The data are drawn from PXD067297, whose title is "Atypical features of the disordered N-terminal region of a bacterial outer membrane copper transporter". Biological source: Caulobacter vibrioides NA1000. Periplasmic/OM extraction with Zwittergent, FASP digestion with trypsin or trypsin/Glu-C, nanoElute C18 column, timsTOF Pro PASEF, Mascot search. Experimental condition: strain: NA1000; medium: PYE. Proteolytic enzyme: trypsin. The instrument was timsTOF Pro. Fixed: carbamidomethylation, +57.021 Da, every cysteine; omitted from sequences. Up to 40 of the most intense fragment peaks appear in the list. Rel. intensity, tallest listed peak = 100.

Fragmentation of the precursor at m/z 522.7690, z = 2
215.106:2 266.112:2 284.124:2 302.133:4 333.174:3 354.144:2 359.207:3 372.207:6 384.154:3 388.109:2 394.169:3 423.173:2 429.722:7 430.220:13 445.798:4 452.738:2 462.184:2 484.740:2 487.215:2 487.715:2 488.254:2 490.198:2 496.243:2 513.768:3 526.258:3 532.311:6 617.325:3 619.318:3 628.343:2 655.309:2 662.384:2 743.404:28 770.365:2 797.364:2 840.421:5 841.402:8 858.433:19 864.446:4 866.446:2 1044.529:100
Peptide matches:
1. SVDPNKAEGK (confidence 0.99)
Molecular formula: C43H73N13O17
Matched intensity: 72%
Bonds covered: 5 of 9
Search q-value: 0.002
Protein: Isoleucine--tRNA ligase (ileS, Q9AAA5)
Position in protein: 923-932
Species: Caulobacter vibrioides
Cleavage: one end was not made by the enzyme
Order taken from the database: S1-V2, P4-N5, K6-A7, G9-K10
Matched peaks: y3 at 333.174; y5 at 532.311; y7 at 743.404; y7++ at 372.207; y8 at 858.433; y8++ at 429.722; b3 at 302.133; b8 at 841.402; y6-H2O at 628.343; y8-H2O at 840.421; b3-H2O at 284.124; prec-H2O++ at 513.768; prec at 1044.529